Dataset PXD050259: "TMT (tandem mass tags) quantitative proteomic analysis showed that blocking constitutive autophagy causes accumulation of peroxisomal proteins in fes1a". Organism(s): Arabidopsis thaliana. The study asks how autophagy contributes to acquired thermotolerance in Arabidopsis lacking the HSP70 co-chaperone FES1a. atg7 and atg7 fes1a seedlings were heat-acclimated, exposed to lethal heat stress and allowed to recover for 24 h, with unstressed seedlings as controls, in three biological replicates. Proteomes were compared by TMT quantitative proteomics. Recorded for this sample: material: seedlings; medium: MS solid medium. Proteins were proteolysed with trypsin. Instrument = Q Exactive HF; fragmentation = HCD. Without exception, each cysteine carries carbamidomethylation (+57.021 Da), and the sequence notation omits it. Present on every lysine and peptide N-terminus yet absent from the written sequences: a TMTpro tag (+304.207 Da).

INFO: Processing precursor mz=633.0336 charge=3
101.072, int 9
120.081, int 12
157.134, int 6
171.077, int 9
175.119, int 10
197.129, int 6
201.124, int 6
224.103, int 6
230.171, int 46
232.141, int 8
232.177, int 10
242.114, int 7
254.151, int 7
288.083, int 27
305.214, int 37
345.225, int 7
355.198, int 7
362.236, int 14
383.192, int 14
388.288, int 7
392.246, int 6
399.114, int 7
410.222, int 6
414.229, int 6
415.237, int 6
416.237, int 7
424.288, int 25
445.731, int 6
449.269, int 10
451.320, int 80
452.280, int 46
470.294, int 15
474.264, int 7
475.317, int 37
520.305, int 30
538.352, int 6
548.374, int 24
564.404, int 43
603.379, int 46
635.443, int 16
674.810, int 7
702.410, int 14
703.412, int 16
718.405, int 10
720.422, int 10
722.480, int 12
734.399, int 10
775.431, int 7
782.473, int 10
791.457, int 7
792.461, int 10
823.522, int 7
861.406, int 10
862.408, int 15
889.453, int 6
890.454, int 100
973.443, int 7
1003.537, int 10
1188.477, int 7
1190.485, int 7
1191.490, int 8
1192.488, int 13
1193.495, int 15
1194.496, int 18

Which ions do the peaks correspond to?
{"451.320": "y1 +K", "564.404": "y2 +I", "635.443": "y3 +A", "722.480": "y4 +S", "823.522": "y5 +T", "362.236": "b1 +G", "475.317": "b2 +L", "603.379": "b3 +Q", "718.405": "b4 +N(deam)", "775.431": "b5 +G", "890.454": "b6 +D", "1003.537": "b7 +I", "288.083": "int. N(deam)GD", "101.072": "Imm-Q", "305.214": "cleaved tag"}

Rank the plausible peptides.
GLQN(deam)GDIATSAIK
ID confidence: confident

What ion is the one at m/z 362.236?
The ion b1 gives the peak at m/z 362.236; it corresponds to the first residue (G), charge 1+.

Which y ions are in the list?
y1, y2, y3, y4 and y5.